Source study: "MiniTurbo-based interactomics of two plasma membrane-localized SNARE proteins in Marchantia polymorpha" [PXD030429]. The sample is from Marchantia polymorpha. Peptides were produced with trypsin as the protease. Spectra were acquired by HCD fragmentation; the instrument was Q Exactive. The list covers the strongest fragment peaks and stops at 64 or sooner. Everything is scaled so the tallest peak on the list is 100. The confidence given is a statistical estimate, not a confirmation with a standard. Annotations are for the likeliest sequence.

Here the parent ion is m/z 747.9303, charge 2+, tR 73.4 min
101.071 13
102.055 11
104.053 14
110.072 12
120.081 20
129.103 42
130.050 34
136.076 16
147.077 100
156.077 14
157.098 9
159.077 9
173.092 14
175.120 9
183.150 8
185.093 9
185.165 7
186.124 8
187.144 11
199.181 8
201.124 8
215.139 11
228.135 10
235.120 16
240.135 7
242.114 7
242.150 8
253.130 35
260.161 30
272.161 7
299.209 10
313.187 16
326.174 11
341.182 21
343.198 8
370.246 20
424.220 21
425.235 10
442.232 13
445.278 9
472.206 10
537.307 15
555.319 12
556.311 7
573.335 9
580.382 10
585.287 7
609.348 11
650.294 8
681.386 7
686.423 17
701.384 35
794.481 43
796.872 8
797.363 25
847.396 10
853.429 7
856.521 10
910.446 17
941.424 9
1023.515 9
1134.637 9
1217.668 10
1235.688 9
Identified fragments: 101.071 immonium Q, 130.050 y1-NH3, 147.077 y1, 242.114 internal-PSG, 242.150 y2-H2O, 260.161 y2, 299.209 b3, 326.174 internal-PID, 341.182 internal-VPSG, 343.198 y3-H2O, 370.246 b4, 442.232 internal-PSGVT, 580.382 b6, 609.348 b13-H2O²⁺, 701.384 y7, 794.481 b8
Candidate sequences:
#1 IGKAPIDVPSGVTIQ: 99%
Formula: C67H115N17O21 | Theoretical neutral mass: 1493.8453 Da | Error: +0.5 ppm | Bonds covered: 6 of 14 | Termini: one end was not made by the enzyme | Residues the ladder does not order: I1-K3, P5-I6, D7-V8, P9-T13